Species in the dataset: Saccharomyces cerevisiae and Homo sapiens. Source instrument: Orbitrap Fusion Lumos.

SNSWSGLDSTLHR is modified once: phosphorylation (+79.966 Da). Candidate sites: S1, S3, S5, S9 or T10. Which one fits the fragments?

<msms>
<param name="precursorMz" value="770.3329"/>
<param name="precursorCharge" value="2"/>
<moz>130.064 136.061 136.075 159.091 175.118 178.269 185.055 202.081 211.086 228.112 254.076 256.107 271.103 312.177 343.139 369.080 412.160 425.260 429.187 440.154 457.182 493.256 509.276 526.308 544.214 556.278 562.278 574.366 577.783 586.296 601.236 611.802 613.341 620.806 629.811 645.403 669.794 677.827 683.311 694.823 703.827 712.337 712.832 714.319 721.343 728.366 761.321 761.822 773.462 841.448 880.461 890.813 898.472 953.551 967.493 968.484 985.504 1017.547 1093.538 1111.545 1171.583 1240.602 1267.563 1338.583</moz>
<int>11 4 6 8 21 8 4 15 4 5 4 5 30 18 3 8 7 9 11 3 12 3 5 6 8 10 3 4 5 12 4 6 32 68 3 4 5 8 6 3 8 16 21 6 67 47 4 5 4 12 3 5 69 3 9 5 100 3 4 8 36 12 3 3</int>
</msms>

For b2 at 202.081, y11^2+ at 669.794 and y11 at 1338.583, S3 gives a match and placement on S1 gives none. Ion(s) y10^2+ at 586.296, y9 at 985.504 and y10 at 1171.583: match for S3, no match for S5. What is seen for y6 at 728.366, y8 at 898.472 and y9 at 985.504 fits S3 and does not fit S9. Site assignment: S3 (SNS(+79.97)WSGLDSTLHR).

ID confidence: confident, 99%
Fragment annotation: imm. W (159.09), y1 (175.12), b2-NH3 (185.06), b2 (202.08), b3-H3PO4 (271.10), y2 (312.18), b3 (369.08), y3 (425.26), b4-H3PO4 (457.18), y9^2+ (493.26), y4-NH3 (509.28), y4 (526.31), b5-H3PO4 (544.21), y10-NH3^2+ (577.78), y10^2+ (586.30), b6-H3PO4 (601.24), y5 (613.34), y11-H3PO4^2+ (620.81), y11^2+ (669.79), y12-H3PO4^2+ (677.83), b7-H3PO4 (714.32), prec-H3PO4^2+ (721.34), y6 (728.37), prec-H2O^2+ (761.32), prec-NH3^2+ (761.82), y7 (841.45), y8-H2O (880.46), y8 (898.47), y9-H2O (967.49), y9-NH3 (968.48), y9 (985.50), y10 (1171.58), y11-H3PO4 (1240.60), b12-H3PO4 (1267.56), y11 (1338.58)